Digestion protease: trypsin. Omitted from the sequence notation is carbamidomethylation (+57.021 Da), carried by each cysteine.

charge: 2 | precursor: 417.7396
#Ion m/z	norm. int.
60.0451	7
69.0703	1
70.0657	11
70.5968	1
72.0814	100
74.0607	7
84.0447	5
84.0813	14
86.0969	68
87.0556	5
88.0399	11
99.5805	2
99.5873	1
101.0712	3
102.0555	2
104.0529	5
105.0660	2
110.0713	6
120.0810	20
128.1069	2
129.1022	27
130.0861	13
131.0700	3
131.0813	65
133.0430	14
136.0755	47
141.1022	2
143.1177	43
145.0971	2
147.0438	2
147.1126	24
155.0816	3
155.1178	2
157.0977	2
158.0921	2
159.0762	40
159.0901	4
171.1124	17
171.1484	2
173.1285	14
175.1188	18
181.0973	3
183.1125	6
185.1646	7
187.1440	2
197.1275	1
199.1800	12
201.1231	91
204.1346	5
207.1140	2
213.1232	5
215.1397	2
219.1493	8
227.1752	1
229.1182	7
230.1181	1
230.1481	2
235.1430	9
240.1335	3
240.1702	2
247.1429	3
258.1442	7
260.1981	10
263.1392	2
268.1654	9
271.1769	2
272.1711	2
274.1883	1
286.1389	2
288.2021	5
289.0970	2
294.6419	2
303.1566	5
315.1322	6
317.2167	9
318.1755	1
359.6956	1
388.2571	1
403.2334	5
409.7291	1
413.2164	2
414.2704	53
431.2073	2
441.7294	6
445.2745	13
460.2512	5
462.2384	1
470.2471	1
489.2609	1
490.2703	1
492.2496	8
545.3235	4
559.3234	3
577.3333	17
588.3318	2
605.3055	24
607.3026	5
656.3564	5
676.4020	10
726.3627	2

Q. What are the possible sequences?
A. SAVYPGIK
Estimated confidence: 99%
Other possibilities: none in contention

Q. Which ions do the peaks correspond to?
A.
60.0451: a1
70.0657: P immonium
72.0814: V immonium
84.0813: K-NH3 immonium
86.0969: L/I immonium
129.1022: y1-H2O
130.0861: y1-NH3
131.0813: a2
136.0755: Y immonium
143.1177: int(AV-CO)
147.1126: y1
155.0816: int(PG)
159.0762: b2
171.1124: int(AV)
230.1481: a3
235.1430: int(VY-CO)
240.1335: b3-H2O
258.1442: b3
260.1981: y2
263.1392: int(VY)
268.1654: int(PGI)
317.2167: y3
414.2704: y4
577.3333: y5
676.4020: y6

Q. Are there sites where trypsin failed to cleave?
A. Zero missed sites.

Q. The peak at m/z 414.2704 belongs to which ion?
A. That's y4 at m/z 414.2704, in other words the last 4 residues (PGIK), charge 1+.

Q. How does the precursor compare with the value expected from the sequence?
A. Against the calculated m/z of 417.7396, the error is -0.1 ppm.

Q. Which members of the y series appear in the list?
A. y1, y2, y3, y4, y5 and y6.